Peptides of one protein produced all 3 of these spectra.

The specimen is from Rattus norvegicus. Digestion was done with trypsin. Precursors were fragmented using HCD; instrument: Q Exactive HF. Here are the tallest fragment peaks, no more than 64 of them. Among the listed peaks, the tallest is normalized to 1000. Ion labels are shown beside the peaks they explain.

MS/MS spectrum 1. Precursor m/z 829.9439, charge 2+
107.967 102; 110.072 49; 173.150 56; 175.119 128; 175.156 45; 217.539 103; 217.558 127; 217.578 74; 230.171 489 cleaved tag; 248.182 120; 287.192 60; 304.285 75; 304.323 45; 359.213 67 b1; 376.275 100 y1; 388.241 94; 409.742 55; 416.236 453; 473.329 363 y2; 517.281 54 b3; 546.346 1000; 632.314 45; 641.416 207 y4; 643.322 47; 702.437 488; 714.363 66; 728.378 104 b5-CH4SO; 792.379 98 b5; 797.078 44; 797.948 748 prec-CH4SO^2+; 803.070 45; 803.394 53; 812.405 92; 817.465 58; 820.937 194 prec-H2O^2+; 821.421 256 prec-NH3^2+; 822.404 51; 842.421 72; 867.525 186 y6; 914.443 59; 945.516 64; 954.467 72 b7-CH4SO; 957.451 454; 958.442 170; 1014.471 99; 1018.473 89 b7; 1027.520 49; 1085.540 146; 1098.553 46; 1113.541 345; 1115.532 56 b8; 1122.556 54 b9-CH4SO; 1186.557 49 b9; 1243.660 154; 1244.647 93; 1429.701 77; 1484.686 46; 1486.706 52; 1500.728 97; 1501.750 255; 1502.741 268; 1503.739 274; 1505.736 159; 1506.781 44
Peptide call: (tmt)-EASM(ox)QPEPAPK(tmt)
Certainty: 99%

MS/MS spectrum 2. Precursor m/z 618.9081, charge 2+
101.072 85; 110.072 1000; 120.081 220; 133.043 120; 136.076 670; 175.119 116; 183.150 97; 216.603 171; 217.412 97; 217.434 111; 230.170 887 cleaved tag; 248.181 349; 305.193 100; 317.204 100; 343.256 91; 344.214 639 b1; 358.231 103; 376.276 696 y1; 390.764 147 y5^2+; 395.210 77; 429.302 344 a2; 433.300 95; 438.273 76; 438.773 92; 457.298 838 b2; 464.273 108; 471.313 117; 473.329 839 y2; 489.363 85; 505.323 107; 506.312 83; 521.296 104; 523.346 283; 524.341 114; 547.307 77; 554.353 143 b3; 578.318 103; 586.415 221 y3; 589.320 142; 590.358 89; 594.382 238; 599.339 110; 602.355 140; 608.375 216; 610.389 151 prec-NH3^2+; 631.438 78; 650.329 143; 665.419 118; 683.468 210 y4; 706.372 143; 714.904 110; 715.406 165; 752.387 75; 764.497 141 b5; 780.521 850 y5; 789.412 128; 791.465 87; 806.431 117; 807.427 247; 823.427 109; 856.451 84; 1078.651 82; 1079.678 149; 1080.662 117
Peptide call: (tmt)-NLPPLPK(tmt)
Certainty: 99%

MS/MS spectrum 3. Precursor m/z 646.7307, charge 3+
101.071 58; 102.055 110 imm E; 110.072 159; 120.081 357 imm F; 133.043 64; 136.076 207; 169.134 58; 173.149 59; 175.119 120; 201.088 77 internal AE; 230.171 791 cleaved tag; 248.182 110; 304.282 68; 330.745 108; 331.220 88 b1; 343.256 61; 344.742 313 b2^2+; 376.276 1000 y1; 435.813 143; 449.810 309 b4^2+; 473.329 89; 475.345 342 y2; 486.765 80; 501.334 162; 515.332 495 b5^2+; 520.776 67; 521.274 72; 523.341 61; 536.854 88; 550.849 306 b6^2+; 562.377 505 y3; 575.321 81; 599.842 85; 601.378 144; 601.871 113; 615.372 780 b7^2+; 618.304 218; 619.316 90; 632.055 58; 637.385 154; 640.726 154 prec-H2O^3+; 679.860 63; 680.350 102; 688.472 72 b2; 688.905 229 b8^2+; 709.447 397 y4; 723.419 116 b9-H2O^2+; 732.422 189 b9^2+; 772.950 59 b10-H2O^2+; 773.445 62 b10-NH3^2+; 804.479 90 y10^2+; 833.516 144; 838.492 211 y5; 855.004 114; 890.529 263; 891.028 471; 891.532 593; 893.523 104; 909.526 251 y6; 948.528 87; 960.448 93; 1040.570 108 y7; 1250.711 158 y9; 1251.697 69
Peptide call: (tmt)-TK(tmt)PLMAEFSVK(tmt)
Certainty: 99%

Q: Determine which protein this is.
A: Inter-alpha-trypsin inhibitor heavy chain 5 (Itih5, M0RAR2).

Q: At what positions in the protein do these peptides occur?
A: TKPLMAEFSVK (91-101), NLPPLPK (332-338), EASMQPEPAPK (698-708).

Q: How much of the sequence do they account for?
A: They cover 29 of 997 residues (3%).